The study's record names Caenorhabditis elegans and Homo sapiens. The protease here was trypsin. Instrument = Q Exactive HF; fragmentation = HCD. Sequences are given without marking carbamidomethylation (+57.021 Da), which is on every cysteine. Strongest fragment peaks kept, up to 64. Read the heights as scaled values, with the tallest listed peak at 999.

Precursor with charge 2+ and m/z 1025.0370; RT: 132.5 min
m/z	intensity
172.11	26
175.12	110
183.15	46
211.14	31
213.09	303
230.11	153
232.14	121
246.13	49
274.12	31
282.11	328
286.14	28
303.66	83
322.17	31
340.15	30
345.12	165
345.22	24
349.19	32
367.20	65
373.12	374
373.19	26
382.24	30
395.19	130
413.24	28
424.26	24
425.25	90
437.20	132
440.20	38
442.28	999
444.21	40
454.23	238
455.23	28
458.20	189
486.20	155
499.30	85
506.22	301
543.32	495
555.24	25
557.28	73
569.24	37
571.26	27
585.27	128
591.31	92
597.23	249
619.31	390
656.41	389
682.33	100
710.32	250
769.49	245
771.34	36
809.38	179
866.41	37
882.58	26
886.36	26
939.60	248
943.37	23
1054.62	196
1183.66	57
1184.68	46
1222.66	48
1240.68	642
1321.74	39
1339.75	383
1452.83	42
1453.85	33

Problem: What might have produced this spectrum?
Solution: {"(pyro)-QLPDCIVGEDGLILTPLGR": "firm, 99%"}

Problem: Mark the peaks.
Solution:
442.28	y4
1240.68	y12
543.32	y5
656.41	y6
1339.75	y13
373.12	int PDC
213.09	int PD
710.32	b6
597.23	b5
939.60	y9
769.49	y7
1054.62	y10
809.38	b7
486.20	int LPDC
437.20	b4
585.27	int PDCIV
232.14	y2
175.12	y1
682.33	a6
425.25	y4-NH3
1183.66	y11
246.13	int CI-CO
1222.66	y12-H2O
183.15	int LP-CO
1452.83	y14
1321.74	y13-H2O
569.24	a5
866.41	b8
322.17	b3
274.12	int CI
211.14	int LP
286.14	int VGE
882.58	y8
373.19	int CIV
424.26	y4-H2O
345.22	y3